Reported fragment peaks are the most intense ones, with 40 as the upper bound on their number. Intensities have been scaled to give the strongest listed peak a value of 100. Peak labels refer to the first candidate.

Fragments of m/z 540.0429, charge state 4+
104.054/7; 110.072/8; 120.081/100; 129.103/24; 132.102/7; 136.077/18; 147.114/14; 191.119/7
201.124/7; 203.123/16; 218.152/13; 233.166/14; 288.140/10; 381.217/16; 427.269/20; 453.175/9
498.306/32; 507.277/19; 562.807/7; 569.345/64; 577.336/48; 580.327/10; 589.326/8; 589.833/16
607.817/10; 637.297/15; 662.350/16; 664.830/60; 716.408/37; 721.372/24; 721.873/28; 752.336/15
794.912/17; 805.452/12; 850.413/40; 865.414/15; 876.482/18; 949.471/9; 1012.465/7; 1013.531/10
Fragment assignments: y(1) +K = 147.114, y(2) +A = 218.152, y(3) +Y = 381.217, y(5) +PV = 577.336, y(7) +LD = 805.452, y(8) +A = 876.482, y(9) +H = 1013.531, y(9)++ = 507.277, y(12)++ +DAE = 664.830, y(13)++ +I = 721.372, y(14)++ +F = 794.912, b(5) = 427.269, b(6) +A = 498.306, b(7) +A = 569.345, b(8) +F = 716.408, y(1)-H2O = 129.103, y(2)-NH3 = 201.124, internal DAEH = 453.175, imm. H = 110.072, imm. F = 120.081, imm. Y = 136.077, y(13)++ M+1 = 721.873
Interpretation: KAGGIAAFIDAEHALDPVYAK (confident)
PTMs: none
Monoisotopic mass: 2156.1266 Da
Precursor error: +7.4 ppm
Matched intensity: 73%
Observed mass: 2156.142 Da
Order not fixed by the main ion series: K1-I5, D10-E12, L15-D16, P17-V18

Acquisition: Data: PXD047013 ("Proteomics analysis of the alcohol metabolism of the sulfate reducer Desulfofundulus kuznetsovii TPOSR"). The material is from Desulfofundulus sp. TPOSR. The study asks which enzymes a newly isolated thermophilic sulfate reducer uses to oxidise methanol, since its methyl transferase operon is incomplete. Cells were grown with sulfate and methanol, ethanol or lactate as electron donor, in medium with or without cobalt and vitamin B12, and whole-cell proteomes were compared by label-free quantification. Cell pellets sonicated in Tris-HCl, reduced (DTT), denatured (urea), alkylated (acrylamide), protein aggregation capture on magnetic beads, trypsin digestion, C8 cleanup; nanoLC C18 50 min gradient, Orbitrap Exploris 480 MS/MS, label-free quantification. Sample details: strain: TPOSR (DSM 110707); genome: GCF_011393055.1; material: cells; treatment: methanol (20 mM) as electron donor; time: mid-exponential phase. Digestion: trypsin. Fragment spectra were generated by HCD and measured on Orbitrap Exploris 480.